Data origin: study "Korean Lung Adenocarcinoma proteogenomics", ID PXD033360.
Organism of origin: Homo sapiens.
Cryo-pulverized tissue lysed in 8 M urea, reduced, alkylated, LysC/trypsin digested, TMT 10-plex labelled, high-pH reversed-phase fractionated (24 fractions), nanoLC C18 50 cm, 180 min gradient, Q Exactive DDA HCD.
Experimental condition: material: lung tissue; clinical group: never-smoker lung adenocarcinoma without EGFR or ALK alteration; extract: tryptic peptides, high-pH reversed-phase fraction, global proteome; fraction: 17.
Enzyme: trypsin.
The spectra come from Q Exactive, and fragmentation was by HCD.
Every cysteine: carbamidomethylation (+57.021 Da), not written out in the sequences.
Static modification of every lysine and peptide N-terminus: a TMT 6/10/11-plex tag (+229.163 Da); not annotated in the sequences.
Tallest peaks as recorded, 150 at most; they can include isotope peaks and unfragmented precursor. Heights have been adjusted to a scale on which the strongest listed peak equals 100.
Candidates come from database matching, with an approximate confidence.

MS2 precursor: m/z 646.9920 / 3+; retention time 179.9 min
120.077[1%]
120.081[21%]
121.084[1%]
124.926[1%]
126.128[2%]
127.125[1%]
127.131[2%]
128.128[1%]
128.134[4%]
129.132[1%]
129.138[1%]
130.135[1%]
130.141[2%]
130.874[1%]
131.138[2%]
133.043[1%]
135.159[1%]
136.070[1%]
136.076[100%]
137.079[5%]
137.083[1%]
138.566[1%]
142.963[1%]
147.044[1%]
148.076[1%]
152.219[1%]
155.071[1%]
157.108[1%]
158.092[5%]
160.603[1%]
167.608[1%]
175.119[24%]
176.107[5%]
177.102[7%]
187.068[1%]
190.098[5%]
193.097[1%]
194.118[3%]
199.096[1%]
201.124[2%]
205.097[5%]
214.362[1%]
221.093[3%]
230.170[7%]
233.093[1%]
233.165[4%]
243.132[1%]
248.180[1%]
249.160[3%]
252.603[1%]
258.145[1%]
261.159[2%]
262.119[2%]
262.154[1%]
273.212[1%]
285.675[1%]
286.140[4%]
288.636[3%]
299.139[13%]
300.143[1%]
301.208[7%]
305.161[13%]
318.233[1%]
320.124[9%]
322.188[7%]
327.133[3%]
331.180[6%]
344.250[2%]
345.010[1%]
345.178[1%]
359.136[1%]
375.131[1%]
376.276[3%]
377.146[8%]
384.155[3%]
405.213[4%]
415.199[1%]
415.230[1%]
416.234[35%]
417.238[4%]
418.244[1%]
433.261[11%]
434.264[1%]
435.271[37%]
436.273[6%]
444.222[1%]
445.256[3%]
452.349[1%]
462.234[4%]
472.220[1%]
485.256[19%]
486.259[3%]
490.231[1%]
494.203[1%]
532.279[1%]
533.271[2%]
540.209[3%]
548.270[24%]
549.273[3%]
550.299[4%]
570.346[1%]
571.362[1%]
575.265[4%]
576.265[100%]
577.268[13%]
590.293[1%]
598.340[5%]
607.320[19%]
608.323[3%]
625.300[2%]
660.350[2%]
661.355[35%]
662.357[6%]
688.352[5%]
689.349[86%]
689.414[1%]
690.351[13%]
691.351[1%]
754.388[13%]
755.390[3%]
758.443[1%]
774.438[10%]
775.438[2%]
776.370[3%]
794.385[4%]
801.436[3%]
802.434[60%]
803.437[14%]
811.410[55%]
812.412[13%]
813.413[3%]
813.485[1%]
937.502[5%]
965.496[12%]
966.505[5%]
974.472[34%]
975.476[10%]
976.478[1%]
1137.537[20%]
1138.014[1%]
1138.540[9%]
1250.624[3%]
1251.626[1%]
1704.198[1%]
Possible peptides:
- ADCILYYGFGDIFR | almost certain, 99%
Elemental formula: C88[13C]4H132N19[15N]O24S
Species: Homo sapiens
Assigned peaks: 120.081 imm F, 121.084 imm F 13C, 126.128 reporter, 127.125 reporter, 127.131 reporter, 128.128 reporter, 128.134 reporter, 129.132 reporter, 129.138 reporter, 130.135 reporter, 130.141 reporter, 131.138 reporter, 133.043 imm C(cam), 136.076 imm Y, 137.079 imm Y 13C, 157.108 y(1)-H2O, 158.092 y(1)-NH3, 175.119 y(1), 177.102 internal-GF-CO, 193.097 internal-YG-CO, 205.097 internal-GF, 221.093 internal-YG, 230.170 intact tag, 233.165 internal-IF-CO, 261.159 internal-IF, 262.119 internal-GFG, 273.212 a(1), 286.140 internal-GDI, 299.139 internal-YY-CO, 300.143 internal-YY-CO 13C, 301.208 b(1), 305.161 y(2)-NH3, 320.124 internal-FGD, 322.188 y(2), 327.133 internal-YY, 377.146 internal-GFGD, 384.155 internal-YYG, 416.234 b(2), 417.238 b(2) 13C, 418.244 b(2) 13C2, 435.271 y(3), 436.273 y(3) 13C, 533.271 y(4)-NH3, 548.270 a(3), 549.273 a(3) 13C, 550.299 y(4), 576.265 b(3), 577.268 b(3) 13C, 590.293 y(5)-NH3, 607.320 y(5), 608.323 y(5) 13C, 661.355 a(4), 662.357 a(4) 13C, 689.349 b(4), 690.351 b(4) 13C, 691.351 b(4) 13C2, 754.388 y(6), 755.390 y(6) 13C, 774.438 a(5), 775.438 a(5) 13C, 794.385 y(7)-NH3, 802.434 b(5), 803.437 b(5) 13C, 811.410 y(7), 812.412 y(7) 13C, 813.413 y(7) 13C2, 937.502 a(6), 965.496 b(6), 966.505 b(6) 13C, 974.472 y(8), 975.476 y(8) 13C, 976.478 y(8) 13C2, 1137.537 y(9), 1138.540 y(9) 13C, 1250.624 y(10), 1251.626 y(10) 13C